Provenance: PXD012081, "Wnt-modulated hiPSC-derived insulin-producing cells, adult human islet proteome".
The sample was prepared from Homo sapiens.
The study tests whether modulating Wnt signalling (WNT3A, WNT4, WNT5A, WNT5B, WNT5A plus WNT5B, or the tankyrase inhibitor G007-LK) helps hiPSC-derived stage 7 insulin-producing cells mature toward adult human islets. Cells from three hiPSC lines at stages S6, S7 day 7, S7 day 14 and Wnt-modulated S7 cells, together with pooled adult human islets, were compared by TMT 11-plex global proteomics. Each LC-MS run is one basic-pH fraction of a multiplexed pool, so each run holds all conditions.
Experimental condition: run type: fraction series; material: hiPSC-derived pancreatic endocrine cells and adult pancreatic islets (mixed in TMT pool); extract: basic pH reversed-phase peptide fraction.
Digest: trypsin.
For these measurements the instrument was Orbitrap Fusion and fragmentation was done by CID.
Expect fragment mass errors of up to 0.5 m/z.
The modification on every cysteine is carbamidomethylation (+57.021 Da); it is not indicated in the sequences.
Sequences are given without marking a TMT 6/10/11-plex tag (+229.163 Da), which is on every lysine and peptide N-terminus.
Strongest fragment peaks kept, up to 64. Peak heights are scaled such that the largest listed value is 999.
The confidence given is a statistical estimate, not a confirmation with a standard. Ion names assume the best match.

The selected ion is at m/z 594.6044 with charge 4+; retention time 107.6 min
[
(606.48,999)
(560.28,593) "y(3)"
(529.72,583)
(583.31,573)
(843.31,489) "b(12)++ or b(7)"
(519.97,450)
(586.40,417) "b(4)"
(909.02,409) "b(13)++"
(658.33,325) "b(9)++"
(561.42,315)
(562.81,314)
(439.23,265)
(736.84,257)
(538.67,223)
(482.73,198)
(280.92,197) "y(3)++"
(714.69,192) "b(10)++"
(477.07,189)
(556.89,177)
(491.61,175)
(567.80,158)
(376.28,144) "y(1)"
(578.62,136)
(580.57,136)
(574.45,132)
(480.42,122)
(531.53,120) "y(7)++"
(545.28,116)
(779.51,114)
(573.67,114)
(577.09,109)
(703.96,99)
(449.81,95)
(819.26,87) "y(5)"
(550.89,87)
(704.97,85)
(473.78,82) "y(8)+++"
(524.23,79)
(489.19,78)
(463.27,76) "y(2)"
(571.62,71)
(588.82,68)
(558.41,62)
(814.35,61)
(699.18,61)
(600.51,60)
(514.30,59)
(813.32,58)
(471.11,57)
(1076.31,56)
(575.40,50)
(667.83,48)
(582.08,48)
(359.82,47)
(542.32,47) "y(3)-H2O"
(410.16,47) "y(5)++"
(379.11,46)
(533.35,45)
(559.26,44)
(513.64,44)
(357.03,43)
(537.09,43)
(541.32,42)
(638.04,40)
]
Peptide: VGTVIGSNKLEQMPSK (0.99)
Chemical formula: C96[13C]12H186N23[15N]3O30S | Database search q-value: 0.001 | Protein match: Poly [ADP-ribose] polymerase 1 (PARP1, P09874) | Location: 592-607 | Protein's organism: Homo sapiens | Observed mass: 2374.388 Da